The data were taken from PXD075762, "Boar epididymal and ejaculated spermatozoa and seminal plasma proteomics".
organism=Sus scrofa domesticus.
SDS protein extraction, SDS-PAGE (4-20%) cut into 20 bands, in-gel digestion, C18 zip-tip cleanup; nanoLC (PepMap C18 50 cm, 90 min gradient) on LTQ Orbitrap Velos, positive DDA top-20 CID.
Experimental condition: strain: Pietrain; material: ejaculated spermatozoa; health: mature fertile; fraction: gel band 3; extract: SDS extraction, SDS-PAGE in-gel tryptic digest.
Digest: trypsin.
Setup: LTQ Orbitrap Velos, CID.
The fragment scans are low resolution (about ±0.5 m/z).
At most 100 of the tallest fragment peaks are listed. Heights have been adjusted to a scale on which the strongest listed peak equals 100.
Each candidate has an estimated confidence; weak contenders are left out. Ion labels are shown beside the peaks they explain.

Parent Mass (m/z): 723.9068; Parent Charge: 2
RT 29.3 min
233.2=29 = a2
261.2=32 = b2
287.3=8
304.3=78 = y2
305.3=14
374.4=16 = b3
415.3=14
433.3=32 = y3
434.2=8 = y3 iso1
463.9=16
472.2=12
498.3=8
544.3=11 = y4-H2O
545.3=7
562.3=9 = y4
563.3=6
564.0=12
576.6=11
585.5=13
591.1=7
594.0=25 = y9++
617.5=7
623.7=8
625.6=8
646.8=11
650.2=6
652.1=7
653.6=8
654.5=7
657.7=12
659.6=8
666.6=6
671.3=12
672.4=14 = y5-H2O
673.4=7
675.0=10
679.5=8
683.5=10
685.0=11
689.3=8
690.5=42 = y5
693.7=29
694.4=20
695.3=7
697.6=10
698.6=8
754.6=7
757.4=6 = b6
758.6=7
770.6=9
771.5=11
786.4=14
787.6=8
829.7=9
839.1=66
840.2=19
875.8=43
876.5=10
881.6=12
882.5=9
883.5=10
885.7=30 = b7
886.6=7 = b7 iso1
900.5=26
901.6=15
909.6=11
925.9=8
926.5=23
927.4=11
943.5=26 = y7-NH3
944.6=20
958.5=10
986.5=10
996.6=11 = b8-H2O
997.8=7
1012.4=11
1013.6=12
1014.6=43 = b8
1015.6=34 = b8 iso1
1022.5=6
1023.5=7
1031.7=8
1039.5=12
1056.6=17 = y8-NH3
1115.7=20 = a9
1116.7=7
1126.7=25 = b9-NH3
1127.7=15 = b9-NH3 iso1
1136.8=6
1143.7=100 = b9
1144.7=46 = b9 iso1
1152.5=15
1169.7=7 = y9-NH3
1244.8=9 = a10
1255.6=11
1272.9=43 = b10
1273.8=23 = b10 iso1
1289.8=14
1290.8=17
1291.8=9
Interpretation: FLLINRKEEER
Certainty: secure
Alternative assignments: none found
Mods: none | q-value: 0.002 | Precursor neutral mass: 1445.799 Da | Order not fixed by the main ion series: F1-L2, I4-R6